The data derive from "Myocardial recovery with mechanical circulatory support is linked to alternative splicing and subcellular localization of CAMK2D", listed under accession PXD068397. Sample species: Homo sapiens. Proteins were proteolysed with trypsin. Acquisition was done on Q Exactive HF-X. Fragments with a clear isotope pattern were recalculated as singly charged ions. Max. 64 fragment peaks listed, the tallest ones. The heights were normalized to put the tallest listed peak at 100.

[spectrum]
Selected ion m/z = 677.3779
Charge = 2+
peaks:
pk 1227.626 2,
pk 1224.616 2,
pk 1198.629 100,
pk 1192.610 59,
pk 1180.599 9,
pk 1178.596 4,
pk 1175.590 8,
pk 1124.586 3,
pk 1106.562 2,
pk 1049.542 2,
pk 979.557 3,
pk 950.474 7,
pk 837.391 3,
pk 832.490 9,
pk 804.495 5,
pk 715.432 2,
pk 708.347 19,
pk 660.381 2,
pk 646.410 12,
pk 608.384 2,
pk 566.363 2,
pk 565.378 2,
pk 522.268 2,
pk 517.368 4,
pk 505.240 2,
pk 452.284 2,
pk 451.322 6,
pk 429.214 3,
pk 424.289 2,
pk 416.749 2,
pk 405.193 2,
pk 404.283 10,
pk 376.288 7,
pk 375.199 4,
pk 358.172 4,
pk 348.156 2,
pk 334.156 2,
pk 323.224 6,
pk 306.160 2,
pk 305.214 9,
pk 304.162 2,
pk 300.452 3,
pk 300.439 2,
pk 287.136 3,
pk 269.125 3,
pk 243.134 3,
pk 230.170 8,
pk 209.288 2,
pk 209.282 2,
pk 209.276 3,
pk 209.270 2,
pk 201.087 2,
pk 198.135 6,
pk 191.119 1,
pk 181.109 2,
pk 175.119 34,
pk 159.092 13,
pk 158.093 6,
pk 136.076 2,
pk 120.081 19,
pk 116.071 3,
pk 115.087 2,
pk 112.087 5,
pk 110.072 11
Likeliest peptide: [TMTpro]-VLEWFAER
How sure: very strong, 99%
PTMs: a TMTpro tag on the N-terminus; Bonds covered: 7 of 7; Cleavage: one end was not made by the enzyme; Order not shown by the fragments: none
Ion assignments: 112.087 immonium R-NH3, 120.081 immonium F, 158.093 y1-NH3, 159.092 immonium W, 175.119 y1, 287.136 y2-NH3, 304.162 y2, 305.214 tag ion, 348.156 internal FAE, 358.172 y3-NH3, 375.199 y3, 376.288 a1, 404.283 b1, 405.193 internal WFA, 429.214 internal LEW, 505.240 y4-NH3, 517.368 b2, 522.268 y4, 646.410 b3, 708.347 y5, 804.495 a4, 832.490 b4, 837.391 y6, 950.474 y7, 979.557 b5